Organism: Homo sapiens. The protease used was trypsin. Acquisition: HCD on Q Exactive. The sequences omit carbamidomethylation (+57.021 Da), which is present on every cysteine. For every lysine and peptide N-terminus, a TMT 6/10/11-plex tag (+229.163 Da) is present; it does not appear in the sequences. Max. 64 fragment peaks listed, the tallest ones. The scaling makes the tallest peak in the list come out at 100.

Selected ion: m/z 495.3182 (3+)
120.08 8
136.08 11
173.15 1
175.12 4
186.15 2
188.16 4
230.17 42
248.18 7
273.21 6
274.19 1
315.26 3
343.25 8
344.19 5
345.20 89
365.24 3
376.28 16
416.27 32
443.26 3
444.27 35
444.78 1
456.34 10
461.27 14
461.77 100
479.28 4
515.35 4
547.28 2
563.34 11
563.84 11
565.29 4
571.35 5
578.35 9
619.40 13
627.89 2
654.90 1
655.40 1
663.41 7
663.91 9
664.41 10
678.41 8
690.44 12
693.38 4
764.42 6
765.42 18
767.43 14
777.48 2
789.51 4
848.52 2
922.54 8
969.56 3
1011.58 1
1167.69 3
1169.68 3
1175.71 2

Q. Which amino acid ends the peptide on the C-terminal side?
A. Lysine, K.

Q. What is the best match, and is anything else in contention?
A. LLYAVYRK - near certain

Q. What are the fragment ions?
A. 136.08 = imm(Y), 230.17 = whole tag, 315.26 = a1+, 343.25 = b1+, 376.28 = y1+, 456.34 = b2+, 515.35 = y2-NH3+, 571.35 = y7++, 619.40 = b3+, 678.41 = y3-NH3+, 690.44 = b4+, 777.48 = y4-NH3+, 789.51 = b5+, 848.52 = y5-NH3+, 1011.58 = y6-NH3+